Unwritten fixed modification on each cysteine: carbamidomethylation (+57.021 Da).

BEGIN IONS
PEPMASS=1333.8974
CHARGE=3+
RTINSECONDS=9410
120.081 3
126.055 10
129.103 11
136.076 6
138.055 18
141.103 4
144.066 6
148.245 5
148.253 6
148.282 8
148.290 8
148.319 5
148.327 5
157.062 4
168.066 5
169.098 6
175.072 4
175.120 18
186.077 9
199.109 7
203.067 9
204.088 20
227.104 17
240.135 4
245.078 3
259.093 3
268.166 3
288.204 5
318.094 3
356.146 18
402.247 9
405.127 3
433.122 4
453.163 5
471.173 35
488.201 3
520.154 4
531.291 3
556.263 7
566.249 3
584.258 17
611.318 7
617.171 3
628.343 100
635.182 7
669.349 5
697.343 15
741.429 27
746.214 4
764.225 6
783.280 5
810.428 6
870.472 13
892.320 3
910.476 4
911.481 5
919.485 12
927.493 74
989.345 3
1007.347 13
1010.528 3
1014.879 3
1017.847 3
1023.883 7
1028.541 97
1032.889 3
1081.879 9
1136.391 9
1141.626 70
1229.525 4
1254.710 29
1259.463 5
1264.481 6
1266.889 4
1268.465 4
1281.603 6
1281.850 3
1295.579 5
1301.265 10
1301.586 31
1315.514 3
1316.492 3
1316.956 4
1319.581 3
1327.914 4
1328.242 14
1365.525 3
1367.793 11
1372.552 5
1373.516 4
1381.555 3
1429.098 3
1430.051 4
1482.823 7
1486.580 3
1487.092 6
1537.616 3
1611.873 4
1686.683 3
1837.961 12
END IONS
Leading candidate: SDSDDDEKDEKTS(+79.97)DEEEGAPEEDLLLTGEIPENLR (fairly confident, 85%) or SDSDDDEKDEKT(+79.97)SDEEEGAPEEDLLLTGEIPENLR (doubtful, 5%)
The doubt is over which residue is modified.
Formula: C159H252N41O77P; Monoisotopic mass: 3998.6801 Da; Backbone bonds with an ion: 26 of 34; Neutral mass: 3998.670 Da; Residues whose order the peaks leave open: S1-D2, S3-D4, S13-E17, G18-A19, P20-E21
Peak annotations for the first candidate:
  141.103 int(AP-CO)
  169.098 int(AP)
  175.072 a2
  175.120 y1
  199.109 int(PE-CO)
  203.067 b2
  227.104 int(PE)
  245.078 int(DE)
  259.093 int(EE)
  288.204 y2
  318.094 int(DSD)
  356.146 int(PEE)
  402.247 y3
  405.127 b4
  433.122 int(DSDD)
  471.173 int(PEED)
  488.201 int(DDEK)
  520.154 b5
  531.291 y4
  584.258 int(PEEDL)
  611.318 y5-NH3
  617.171 b6-H2O
  628.343 y5
  635.182 b6
  697.343 int(PEEDLL)
  741.429 y6
  746.214 b7-H2O
  764.225 b7
  870.472 y7
  892.320 b8
  919.485 y16 2+
  927.493 y8
  989.345 b9-H2O
  1007.347 b9
  1010.528 y9-H2O
  1017.847 b17 2+
  1028.541 y9
  1032.889 b19-H3PO4 2+
  1081.879 b19 2+
  1136.391 b10
  1141.626 y10
  1254.710 y11
  1264.481 b11
  1316.956 b23 2+
  1327.914 precursor-H2O 3+
  1328.242 precursor-NH3 3+
  1365.525 b12
  1367.793 y12
  1430.051 b25 2+
  1482.823 y13
  1486.580 b26 2+
  1487.092 b26 2+ iso1
  1611.873 y14
  1686.683 b30 2+
  1837.961 y16

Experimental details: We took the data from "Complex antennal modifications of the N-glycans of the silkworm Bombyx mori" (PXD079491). Organism of origin: Bombyx mori. Sample conditions: extract: HILIC glycopeptide enrichment, trypsin in-solution digest. Enzymatic digestion was performed using trypsin. MS/MS on Q Exactive HF, fragmentation by HCD.